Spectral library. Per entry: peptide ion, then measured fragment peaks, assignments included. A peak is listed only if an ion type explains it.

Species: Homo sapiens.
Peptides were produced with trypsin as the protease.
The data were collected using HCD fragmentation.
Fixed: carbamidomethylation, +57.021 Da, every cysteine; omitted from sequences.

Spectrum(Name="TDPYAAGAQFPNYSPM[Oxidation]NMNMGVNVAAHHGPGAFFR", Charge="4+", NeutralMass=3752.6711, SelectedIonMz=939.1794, ms2=[(120.08, 12, "Imm-F"), (136.08, 16, "Imm-Y"), (212.10, 16, "internal-PN"), (233.13, 25, "internal-PY-CO"), (245.10, 8, "internal-PM[Oxidation]"), (257.12, 9, "internal-GAQ"), (261.12, 20, "internal-PY"), (332.16, 14, "internal-PYA"), (375.17, 9, "internal-PNY"), (403.20, 12, "internal-PYAA"), (462.20, 17, "internal-PNYS"), (548.24, 36, "b5"), (601.26, 8, "b6-H2O"), (619.27, 43, "b6"), (676.29, 12, "b7"), (694.37, 10, "y6"), (747.33, 24, "b8"), (751.39, 26, "y7"), (757.69, 100, "y21+++"), (768.90, 35, "y15++"), (786.70, 10, "y22+++"), (787.03, 23, "y22+++ 13C"), (834.42, 17, "y16++"), (875.39, 30, "b9"), (888.45, 24, "y8"), (891.44, 44, "y17++"), (911.42, 55, "y25+++"), (956.96, 8, "y18++"), (957.46, 15, "y18++ 13C"), (960.44, 13, "y26+++"), (960.77, 34, "y26+++ 13C"), (1004.45, 9, "b10-H2O"), (1013.98, 28, "y19++"), (1022.46, 48, "b10"), (1087.50, 11, "y20++"), (1104.02, 30, "y21-CH4SO++"), (1127.51, 9, "y21-NH3++"), (1136.02, 92, "y21++"), (1167.59, 8, "y11"), (1179.54, 21, "y22++"), (1180.04, 34, "y22++ 13C"), (1233.56, 9, "b12"), (1261.07, 8, "y23++"), (1261.57, 14, "y23++ 13C"), (1334.62, 9, "y25-CH4SO++"), (1366.62, 26, "y25++"), (1483.65, 11, "b14")])
Certainty: 0.98

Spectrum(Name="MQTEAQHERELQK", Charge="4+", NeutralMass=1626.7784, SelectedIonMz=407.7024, ms2=[(101.07, 32, "Imm-Q"), (102.06, 28, "Imm-E"), (104.05, 100, "Imm-M"), (110.07, 32, "Imm-H"), (129.10, 86, "y1-H2O"), (130.09, 50, "y1-NH3"), (147.11, 63, "y1"), (243.08, 10, "b2-NH3"), (258.14, 17, "y2-NH3"), (260.11, 11, "b2"), (275.17, 9, "y2"), (401.72, 9, "y6++"), (461.74, 10, "y7-NH3++"), (470.25, 36, "y7++"), (525.28, 9, "y8-H2O++"), (525.77, 15, "y8-NH3++"), (561.29, 9, "y9-NH3++"), (569.80, 53, "y9++"), (625.32, 11, "y10-H2O++"), (625.82, 11, "y10-H2O++ 13C"), (634.32, 19, "y10++")])
Certainty: 0.99

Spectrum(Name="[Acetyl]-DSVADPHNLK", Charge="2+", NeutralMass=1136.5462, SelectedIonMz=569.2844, ms2=[(110.07, 2, "Imm-H"), (129.10, 3, "y1-H2O"), (130.09, 3, "y1-NH3"), (147.11, 3, "y1"), (159.11, 16, "internal-SV-CO"), (187.11, 5, "internal-SV"), (227.07, 5, "b2-H2O"), (235.12, 22, "internal-PH"), (245.08, 15, "b2"), (304.68, 13, "y5++"), (316.15, 5, "a3"), (326.14, 24, "b3-H2O"), (344.15, 16, "b3"), (349.16, 10, "internal-PHN"), (357.22, 3, "y3-NH3"), (374.24, 14, "y3"), (415.18, 3, "b4"), (462.25, 10, "internal-PHNL"), (511.30, 3, "y4"), (591.33, 3, "y5-NH3"), (608.35, 100, "y5"), (723.38, 5, "y6"), (794.42, 21, "y7")])
Certainty: 0.99